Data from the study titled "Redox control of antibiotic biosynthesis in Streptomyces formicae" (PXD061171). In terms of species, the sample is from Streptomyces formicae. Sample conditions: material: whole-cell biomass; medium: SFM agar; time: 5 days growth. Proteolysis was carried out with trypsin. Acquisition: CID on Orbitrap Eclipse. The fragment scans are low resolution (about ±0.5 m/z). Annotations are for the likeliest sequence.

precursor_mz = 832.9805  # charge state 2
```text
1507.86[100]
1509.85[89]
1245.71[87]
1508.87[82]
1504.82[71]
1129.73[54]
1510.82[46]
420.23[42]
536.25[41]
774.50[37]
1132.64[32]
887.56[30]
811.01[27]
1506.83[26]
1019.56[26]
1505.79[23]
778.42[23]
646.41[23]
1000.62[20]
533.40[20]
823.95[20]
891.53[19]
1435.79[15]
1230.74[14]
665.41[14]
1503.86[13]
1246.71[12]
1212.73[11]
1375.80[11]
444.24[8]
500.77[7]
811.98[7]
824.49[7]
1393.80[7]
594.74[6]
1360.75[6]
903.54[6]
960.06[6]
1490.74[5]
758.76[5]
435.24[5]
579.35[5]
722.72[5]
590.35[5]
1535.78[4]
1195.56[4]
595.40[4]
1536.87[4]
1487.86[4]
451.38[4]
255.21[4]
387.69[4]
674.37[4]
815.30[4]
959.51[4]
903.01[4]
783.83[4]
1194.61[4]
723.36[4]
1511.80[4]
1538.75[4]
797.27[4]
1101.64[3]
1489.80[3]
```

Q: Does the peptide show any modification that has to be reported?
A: Yes, it is modified: a TMTpro tag on the N-terminus.

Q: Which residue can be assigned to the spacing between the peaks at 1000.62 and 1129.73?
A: Gap 129.11: glutamate (E), residue mass 129.04.

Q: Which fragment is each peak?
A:
435.24 y_3
536.25 y_4
665.41 y_5
778.42 y_6
891.53 y_7
1019.56 y_8
1132.64 y_9
1245.71 y_10
420.23 b_1
533.40 b_2
646.41 b_3
774.50 b_4
887.56 b_5
1000.62 b_6
1129.73 b_7
1230.74 b_8
1393.80 b_9
1490.74 b_10
255.21 y_2-NH3
1212.73 b_8-H2O
1375.80 b_9-H2O
1101.64 a_7
823.95 precursor-H2O²⁺
1246.71 y_10 M+1

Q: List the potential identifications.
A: [TMTpro]-DLLQILETYPR
ID confidence: very strong
Runners-up: none found

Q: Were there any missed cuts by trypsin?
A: Count: 0.

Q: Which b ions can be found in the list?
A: b1, b2, b3, b4, b5, b6, b7, b8, b9 and b10.

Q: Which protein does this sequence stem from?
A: NAD-glutamate dehydrogenase (J4032_31900, A0ABY3WY78), residues 405 to 415 (shared; other genes: 1).